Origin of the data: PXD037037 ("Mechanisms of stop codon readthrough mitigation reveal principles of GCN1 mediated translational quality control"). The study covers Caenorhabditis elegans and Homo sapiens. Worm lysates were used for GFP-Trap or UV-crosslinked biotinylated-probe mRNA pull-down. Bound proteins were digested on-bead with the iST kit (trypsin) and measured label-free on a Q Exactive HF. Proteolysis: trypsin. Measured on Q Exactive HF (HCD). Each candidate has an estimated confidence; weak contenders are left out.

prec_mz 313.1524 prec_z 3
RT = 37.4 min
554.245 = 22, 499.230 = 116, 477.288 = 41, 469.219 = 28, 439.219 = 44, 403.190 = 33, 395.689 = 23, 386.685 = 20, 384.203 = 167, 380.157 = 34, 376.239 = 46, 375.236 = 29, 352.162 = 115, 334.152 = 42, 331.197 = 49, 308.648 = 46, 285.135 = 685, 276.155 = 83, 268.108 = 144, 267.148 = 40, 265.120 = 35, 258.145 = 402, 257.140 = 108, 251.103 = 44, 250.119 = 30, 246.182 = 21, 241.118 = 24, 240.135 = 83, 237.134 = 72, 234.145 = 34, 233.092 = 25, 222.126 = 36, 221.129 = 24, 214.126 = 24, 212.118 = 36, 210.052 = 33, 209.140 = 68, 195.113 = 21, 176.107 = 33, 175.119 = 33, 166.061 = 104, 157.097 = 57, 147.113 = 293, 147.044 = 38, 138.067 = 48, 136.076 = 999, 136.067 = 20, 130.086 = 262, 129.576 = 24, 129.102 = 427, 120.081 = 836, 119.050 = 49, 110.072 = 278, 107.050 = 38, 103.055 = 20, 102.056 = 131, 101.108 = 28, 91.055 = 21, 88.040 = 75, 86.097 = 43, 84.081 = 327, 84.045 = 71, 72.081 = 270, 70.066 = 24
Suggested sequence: FHVDYEK [99%]
Elemental formula: C44H60N10O13
Calculated mass: 936.4341 Da
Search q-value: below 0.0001
Organism: Caenorhabditis elegans
Annotation: 147.11 (y1), 276.16 (y2), 439.22 (y3), 554.25 (y4), 395.69 (y6^2+), 285.14 (b2), 384.20 (b3), 499.23 (b4), 250.12 (b4^2+), 129.10 (y1-H2O), 130.09 (y1-NH3), 258.15 (y2-H2O), 129.58 (y2-H2O^2+), 386.69 (y6-H2O^2+), 257.14 (a2), 209.14 (int(HV-CO)), 237.13 (int(HV)), 352.16 (int(HVD)), 72.08 (imm. V), 84.05 (imm. E-H2O), 84.08 (imm. K-NH3), 88.04 (imm. D), 101.11 (imm. K), 102.06 (imm. E), 110.07 (imm. H), 120.08 (imm. F), 136.08 (imm. Y)